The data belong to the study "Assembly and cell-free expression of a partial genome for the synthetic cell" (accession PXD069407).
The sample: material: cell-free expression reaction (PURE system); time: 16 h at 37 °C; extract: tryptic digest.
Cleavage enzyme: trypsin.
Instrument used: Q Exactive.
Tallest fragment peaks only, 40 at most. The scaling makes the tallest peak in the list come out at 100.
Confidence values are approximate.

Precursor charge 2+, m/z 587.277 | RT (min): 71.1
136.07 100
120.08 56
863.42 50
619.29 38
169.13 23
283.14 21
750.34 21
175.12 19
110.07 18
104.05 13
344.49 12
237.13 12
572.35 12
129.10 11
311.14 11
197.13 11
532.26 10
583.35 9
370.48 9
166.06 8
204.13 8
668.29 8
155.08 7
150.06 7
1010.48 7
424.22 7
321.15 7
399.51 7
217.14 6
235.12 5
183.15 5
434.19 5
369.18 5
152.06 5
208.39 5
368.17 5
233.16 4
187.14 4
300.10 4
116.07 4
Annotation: 175.12 y1 +R, 532.26 y4 +GHY, 619.29 y5 +S, 750.34 y6 +M, 863.42 y7 +L, 1010.48 y8 +F, 311.14 b2 +YF, 424.22 b3 +L, 321.15 y2-NH3, 283.14 a2, 104.05 imm. M, 110.07 imm. H, 120.08 imm. F, 136.07 imm. Y
Sequences that fit:
1. YFLMSGHYR (99%)
Modifications: none | Formula: C55H76N14O13S | Theoretical neutral mass: 1172.5437 Da | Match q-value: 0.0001 | Measured neutral mass: 1172.539 Da